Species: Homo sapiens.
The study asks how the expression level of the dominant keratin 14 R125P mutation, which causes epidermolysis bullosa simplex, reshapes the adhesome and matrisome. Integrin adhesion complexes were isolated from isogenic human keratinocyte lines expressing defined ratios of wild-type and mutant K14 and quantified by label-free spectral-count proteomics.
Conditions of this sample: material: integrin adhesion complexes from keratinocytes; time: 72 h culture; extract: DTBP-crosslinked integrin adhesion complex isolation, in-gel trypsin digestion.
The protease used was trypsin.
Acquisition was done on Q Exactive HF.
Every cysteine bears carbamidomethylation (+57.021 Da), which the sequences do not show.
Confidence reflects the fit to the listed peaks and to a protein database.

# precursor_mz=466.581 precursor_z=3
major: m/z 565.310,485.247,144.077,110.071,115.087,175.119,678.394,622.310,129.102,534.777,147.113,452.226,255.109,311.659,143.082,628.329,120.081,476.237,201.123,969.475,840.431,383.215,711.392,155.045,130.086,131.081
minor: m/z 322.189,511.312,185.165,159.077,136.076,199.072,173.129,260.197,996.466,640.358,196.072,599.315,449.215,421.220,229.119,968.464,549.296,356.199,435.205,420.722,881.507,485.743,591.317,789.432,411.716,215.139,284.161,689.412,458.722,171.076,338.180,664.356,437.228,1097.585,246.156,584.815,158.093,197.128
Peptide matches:
#1 AASASESALQTVIK with a sodium ion in place of a proton (+21.982 Da) (unlocalised) 40%
Neutral mass: 1396.721 Da
What each peak is: 115.09 is a2; 129.10 is y1-H2O; 130.09 is y1-NH3; 143.08 is b2; 147.11 is y1; 260.20 is y2; 549.30 is y10²⁺; 584.82 is y11²⁺; 628.33 is y12²⁺; 1097.59 is y10